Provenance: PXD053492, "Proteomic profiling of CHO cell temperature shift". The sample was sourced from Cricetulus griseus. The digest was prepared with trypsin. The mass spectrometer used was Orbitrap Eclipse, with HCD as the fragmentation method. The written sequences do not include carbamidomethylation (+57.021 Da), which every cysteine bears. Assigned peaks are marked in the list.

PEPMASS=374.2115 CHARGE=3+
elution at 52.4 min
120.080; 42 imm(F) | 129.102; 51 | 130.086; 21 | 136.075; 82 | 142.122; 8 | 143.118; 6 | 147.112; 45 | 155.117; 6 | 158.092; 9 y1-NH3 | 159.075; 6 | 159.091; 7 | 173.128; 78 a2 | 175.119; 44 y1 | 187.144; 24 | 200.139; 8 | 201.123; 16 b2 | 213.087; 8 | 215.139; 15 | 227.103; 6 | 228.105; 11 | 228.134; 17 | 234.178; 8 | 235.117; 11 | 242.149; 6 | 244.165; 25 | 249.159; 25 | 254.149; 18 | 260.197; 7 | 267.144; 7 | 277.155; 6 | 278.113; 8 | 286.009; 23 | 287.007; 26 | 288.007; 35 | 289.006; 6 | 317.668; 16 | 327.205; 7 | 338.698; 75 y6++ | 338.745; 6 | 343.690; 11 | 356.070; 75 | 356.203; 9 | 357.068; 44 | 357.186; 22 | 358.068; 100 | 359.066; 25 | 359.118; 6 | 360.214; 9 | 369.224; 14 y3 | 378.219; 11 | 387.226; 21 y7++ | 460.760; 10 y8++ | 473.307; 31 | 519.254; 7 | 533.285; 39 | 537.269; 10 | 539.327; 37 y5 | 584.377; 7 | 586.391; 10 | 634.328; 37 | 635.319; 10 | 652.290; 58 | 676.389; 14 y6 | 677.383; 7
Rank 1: TVFPHGLPPR [99%]
Molecular formula: C53H81N15O12
Calculated monoisotopic mass: 1119.6189 Da
Precursor mass error: -5.6 ppm
Explained intensity: 25%
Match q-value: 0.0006